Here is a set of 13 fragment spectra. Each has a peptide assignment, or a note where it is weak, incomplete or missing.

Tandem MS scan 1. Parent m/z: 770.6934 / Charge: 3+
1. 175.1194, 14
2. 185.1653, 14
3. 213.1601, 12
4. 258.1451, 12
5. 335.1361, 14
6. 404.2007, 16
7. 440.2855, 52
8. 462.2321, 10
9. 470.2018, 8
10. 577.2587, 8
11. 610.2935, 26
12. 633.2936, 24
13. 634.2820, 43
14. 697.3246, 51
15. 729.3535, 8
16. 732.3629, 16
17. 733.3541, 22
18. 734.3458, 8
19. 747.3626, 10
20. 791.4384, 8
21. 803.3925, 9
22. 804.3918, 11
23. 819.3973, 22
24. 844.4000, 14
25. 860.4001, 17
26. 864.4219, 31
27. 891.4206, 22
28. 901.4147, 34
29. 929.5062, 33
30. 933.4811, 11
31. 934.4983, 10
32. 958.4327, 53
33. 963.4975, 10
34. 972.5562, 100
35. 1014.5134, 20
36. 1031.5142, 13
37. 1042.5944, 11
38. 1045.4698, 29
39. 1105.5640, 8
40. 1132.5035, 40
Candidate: ISSSK(succ)GSLGGGFSSGGFSGGSFSR
How sure: doubtful
Fragment ions: 175.1194 y1, 610.2935 y6, 697.3246 y7, 844.4000 y8, 901.4147 y9, 958.4327 y10, 1045.4698 y11, 1132.5035 y12, 747.3626 b7, 1031.5142 b11, 633.2936 b13++, 729.3535 b7-H2O, 258.1451 int. GSL

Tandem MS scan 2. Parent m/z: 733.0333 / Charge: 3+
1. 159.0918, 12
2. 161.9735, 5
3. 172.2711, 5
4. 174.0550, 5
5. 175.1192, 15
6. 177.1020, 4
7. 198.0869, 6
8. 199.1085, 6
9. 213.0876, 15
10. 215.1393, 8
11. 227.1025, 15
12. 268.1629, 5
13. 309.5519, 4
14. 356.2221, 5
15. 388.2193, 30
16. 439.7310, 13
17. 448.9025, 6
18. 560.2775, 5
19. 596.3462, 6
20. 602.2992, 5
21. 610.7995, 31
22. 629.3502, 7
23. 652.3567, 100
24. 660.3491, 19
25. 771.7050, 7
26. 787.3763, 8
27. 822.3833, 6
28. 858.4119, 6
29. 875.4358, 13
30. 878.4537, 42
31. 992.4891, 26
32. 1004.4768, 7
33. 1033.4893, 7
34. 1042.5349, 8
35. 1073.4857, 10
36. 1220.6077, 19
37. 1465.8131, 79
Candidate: EPIHVGGDAQSINPEPPPWR via the M+1 peak
How sure: fairly confident
Fragment ions: 175.1192 y1, 652.3567 y5, 878.4537 y7, 439.7310 y7++, 992.4891 y8, 227.1025 b2, 1004.4768 b10, 787.3763 b8-H2O, 858.4119 b9-H2O, 199.1085 a2, 159.0918 imm W

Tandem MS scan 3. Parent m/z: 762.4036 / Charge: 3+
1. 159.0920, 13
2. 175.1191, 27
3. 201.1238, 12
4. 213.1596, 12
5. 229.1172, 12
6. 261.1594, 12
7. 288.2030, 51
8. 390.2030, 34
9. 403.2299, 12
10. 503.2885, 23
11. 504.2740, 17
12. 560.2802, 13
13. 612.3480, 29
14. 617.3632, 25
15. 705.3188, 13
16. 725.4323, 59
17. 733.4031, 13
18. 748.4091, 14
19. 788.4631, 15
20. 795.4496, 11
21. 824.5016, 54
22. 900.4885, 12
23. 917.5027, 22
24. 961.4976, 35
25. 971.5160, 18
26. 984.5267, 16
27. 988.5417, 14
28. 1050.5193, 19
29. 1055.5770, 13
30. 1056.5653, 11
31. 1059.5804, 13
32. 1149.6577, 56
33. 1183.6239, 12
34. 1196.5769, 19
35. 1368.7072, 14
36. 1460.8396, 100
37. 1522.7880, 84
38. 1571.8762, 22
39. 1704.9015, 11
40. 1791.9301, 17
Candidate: DRVGALIVC(cam)AQNAEK(carb)LTDLR
How sure: fairly confident
Fragment ions: 175.1191 y1, 288.2030 y2, 403.2299 y3, 504.2740 y4, 617.3632 y5, 788.4631 y6, 917.5027 y7, 988.5417 y8, 612.3480 b6, 725.4323 b7, 824.5016 b8, 984.5267 b9, 1055.5770 b10, 1183.6239 b11, 1368.7072 b13, 900.4885 y7-NH3, 971.5160 y8-NH3, 201.1238 int. DL-CO, 213.1596 int. IV, 229.1172 int. DL

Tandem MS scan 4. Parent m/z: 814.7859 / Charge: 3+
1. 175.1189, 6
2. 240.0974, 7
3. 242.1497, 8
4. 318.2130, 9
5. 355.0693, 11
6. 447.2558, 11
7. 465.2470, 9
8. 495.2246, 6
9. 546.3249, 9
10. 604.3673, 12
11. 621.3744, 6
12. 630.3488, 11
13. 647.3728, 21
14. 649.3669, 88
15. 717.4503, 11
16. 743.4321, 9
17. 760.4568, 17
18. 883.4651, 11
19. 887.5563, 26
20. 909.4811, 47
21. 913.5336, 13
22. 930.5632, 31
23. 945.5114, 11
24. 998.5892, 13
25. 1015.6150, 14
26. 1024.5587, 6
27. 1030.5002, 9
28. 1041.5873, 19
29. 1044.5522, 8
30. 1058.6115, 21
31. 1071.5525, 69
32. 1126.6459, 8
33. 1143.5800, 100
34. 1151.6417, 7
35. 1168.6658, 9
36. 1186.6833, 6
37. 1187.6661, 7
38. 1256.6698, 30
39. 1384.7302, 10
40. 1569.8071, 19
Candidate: DLVHAIPYYAIQQGLLTVEK(carb)K
How sure: fairly confident
Fragment ions: 318.2130 y2, 447.2558 y3, 546.3249 y4, 647.3728 y5, 760.4568 y6, 930.5632 y8, 1058.6115 y9, 1186.6833 y10, 465.2470 b4, 649.3669 b6, 909.4811 b8, 1143.5800 b10, 1256.6698 b11, 1384.7302 b12, 1569.8071 b14, 630.3488 y5-NH3, 743.4321 y6-NH3, 913.5336 y8-NH3, 1041.5873 y9-NH3, 1168.6658 y10-H2O, 621.3744 a6, 242.1497 int. IQ, 495.2246 int. PYYA

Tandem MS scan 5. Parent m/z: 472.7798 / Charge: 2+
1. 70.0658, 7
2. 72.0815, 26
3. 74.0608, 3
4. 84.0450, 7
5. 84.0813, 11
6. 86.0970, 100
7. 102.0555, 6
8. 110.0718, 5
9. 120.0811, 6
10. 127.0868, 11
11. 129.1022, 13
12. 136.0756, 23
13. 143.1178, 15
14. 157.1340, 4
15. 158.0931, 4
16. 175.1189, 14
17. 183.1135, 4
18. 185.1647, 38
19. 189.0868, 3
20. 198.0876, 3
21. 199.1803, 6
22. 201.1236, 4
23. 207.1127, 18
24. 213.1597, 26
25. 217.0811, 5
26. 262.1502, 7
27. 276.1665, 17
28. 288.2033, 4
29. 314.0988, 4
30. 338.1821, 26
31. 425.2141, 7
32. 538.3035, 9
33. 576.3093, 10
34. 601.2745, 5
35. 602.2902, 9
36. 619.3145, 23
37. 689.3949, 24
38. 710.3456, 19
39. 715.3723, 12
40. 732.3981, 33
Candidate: VLIGK(carb)DTR
How sure: fairly confident
Fragment ions: 175.1189 y1, 276.1665 y2, 619.3145 y5, 732.3981 y6, 213.1597 b2, 158.0931 y1-NH3, 602.2902 y5-NH3, 715.3723 y6-NH3, 185.1647 a2, 189.0868 int. DT-CO, 217.0811 int. DT, 72.0815 imm V, 74.0608 imm T, 86.0970 imm L/I

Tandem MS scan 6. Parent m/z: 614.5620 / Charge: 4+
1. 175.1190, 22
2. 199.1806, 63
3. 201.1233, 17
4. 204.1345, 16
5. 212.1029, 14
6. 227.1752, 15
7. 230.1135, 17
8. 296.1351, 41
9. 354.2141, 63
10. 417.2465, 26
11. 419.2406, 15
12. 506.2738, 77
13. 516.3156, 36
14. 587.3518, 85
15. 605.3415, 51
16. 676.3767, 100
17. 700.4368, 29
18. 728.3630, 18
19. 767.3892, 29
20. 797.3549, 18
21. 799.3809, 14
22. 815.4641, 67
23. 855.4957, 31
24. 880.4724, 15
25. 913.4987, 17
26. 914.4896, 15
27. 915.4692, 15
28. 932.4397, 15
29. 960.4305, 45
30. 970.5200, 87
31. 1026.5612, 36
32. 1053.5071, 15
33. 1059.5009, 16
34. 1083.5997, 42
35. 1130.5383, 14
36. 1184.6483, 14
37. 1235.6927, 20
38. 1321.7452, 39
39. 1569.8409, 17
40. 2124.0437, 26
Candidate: DKADIKLAADMDLDYVAVSFPR via the M+2 peak
How sure: fairly confident
Fragment ions: 175.1190 y1, 419.2406 y3, 506.2738 y4, 605.3415 y5, 676.3767 y6, 855.4957 b8

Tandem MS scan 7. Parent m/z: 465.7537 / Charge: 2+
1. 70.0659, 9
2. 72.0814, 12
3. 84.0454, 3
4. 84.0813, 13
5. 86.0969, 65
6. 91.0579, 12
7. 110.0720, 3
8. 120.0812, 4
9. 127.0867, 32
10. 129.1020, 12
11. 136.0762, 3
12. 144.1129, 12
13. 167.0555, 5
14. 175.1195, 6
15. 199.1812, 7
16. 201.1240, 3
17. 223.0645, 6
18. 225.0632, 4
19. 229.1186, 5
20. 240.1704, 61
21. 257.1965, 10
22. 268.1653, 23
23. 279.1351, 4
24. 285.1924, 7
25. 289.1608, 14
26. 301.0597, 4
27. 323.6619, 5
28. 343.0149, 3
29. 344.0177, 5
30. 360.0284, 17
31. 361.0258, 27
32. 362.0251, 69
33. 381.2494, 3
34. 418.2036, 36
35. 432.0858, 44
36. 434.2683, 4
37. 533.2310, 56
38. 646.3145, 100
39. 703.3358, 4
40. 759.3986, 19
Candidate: unknown

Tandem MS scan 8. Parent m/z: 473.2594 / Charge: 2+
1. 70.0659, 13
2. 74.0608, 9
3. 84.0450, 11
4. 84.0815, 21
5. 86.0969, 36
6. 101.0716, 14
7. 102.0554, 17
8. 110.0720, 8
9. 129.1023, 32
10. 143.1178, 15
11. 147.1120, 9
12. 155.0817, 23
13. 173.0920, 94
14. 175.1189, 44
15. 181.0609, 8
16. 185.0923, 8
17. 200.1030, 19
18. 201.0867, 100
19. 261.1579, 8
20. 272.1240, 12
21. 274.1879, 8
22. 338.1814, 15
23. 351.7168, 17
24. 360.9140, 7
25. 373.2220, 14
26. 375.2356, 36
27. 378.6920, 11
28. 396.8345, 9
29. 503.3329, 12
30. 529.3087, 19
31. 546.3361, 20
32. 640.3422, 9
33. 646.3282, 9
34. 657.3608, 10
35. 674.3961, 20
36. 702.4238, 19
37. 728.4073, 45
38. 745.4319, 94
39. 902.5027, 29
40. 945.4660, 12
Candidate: AEAQK(carb)TVR
How sure: fairly confident
Fragment ions: 175.1189 y1, 274.1879 y2, 375.2356 y3, 546.3361 y4, 674.3961 y5, 745.4319 y6, 373.2220 y6++, 201.0867 b2, 272.1240 b3, 529.3087 y4-NH3, 728.4073 y6-NH3, 173.0920 a2, 200.1030 int. AQ, 74.0608 imm T, 84.0450 imm E-H2O, 101.0716 imm Q, 102.0554 imm E

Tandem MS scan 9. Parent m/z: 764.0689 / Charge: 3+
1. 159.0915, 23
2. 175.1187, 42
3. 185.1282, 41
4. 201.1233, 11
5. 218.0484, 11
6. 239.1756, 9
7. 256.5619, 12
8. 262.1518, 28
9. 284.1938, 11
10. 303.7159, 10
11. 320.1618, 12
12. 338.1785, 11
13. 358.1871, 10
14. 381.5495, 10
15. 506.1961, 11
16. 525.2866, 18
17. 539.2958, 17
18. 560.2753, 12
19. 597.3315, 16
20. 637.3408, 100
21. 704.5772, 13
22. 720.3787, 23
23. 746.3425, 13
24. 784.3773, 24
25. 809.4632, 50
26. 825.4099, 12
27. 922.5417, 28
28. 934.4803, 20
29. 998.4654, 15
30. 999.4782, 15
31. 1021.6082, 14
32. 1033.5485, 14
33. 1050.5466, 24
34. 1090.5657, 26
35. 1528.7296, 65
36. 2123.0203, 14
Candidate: RPIGDK(carb)VLVDGVDVM(ox)PEVHR
How sure: tentative
Fragment ions: 175.1187 y1, 637.3408 y5, 784.3773 y6, 998.4654 y8, 539.2958 b5, 809.4632 b7, 922.5417 b8, 1021.6082 b9, 597.3315 b11++, 720.3787 y6-CH4SO, 1090.5657 y10-CH4SO

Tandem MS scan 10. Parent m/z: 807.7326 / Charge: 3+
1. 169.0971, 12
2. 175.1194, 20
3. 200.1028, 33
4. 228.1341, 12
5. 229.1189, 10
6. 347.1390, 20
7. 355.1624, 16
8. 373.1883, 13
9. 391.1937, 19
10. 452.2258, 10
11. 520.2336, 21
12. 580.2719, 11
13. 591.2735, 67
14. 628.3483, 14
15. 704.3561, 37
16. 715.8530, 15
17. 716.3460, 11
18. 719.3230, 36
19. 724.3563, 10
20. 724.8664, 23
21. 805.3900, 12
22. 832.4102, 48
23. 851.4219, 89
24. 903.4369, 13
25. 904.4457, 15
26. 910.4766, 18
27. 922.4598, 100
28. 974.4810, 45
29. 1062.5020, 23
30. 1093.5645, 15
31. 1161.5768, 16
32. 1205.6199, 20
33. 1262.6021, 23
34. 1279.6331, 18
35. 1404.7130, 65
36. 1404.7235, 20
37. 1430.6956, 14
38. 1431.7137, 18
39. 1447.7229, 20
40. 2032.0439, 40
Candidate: AQM(ox)PFGAIAAPAGEK(carb)AFIAESER
How sure: fairly confident
Fragment ions: 175.1194 y1, 391.1937 y3, 520.2336 y4, 591.2735 y5, 704.3561 y6, 851.4219 y7, 922.4598 y8, 1093.5645 y9, 1279.6331 y11, 1447.7229 y13, 724.3563 y13++, 200.1028 b2, 347.1390 b3, 719.3230 b7, 832.4102 b8, 903.4369 b9, 974.4810 b10, 373.1883 y3-H2O, 904.4457 y8-H2O, 1262.6021 y11-NH3, 1430.6956 y13-NH3, 715.8530 y13-NH3++, 910.4766 b10-CH4SO, 169.0971 int. AP, 355.1624 int. PAGE

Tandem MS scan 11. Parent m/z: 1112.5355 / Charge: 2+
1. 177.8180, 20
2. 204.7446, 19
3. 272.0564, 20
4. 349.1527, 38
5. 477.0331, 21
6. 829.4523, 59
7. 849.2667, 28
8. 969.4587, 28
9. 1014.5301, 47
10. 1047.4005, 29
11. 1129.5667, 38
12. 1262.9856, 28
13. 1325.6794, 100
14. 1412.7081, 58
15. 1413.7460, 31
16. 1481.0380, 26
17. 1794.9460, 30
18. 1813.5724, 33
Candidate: GQYFTNTSPVN(deam)GQPIAEFPR
How sure: fairly confident
Fragment ions: 829.4523 y7, 1014.5301 y9, 1129.5667 y10, 1325.6794 y12, 1412.7081 y13, 349.1527 b3

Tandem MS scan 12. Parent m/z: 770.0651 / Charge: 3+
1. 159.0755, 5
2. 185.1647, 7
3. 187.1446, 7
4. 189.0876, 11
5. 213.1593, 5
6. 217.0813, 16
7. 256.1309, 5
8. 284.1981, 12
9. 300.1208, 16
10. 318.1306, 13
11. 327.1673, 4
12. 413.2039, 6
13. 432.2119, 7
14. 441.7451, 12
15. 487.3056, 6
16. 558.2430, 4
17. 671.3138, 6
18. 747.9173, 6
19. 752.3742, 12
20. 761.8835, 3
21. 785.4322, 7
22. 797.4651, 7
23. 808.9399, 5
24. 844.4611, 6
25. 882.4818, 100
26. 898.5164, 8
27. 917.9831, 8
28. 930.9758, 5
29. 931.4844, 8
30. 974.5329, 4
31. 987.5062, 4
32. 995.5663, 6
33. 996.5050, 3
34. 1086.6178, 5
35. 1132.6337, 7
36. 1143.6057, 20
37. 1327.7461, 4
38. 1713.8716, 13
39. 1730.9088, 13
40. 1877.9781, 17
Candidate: SETLFNNAQK(carb)HIPGGVNSPVR
How sure: doubtful
Fragment ions: 785.4322 y8, 882.4818 y9, 441.7451 y9++, 995.5663 y10, 1132.6337 y11, 808.9399 y15++, 1730.9088 y16, 1877.9781 y17, 217.0813 b2, 318.1306 b3, 1713.8716 y16-NH3, 930.9758 y17-NH3++, 300.1208 b3-H2O, 413.2039 b4-H2O, 189.0876 a2, 931.4844 y17-NH3++ 13C

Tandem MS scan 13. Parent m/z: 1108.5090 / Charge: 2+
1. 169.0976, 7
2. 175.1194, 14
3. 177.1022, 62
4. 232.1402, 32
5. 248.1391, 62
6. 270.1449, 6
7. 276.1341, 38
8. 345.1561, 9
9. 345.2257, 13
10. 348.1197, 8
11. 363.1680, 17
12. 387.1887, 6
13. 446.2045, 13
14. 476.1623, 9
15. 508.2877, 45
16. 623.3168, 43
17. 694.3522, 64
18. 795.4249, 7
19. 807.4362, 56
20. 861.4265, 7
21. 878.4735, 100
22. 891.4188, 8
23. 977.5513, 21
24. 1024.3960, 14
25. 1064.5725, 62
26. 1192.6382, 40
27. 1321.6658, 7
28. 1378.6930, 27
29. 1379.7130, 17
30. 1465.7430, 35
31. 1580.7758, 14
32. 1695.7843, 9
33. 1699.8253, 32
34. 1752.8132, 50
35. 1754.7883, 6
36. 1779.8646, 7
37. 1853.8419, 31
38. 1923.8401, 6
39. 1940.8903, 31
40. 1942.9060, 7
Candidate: (cam)-FASTGDDSGEQSVALADYIGR
How sure: tentative
Fragment ions: 175.1194 y1, 232.1402 y2, 345.2257 y3, 508.2877 y4, 623.3168 y5, 694.3522 y6, 807.4362 y7, 878.4735 y8, 977.5513 y9, 1064.5725 y10, 1192.6382 y11, 1321.6658 y12, 1378.6930 y13, 1465.7430 y14, 1580.7758 y15, 1695.7843 y16, 1752.8132 y17, 1853.8419 y18, 1940.8903 y19, 276.1341 b2, 363.1680 b3, 1024.3960 b10, 1923.8401 y19-NH3, 345.1561 b3-H2O, 446.2045 b4-H2O, 177.1022 a1, 248.1391 a2

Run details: The sample analysed here came from Pseudomonas aeruginosa BWHPSA046. Cleavage enzyme: trypsin. What were the spectra measured on? Q Exactive Plus. Processing: isotope clusters collapsed and converted to charge 1; other peaks left as measured.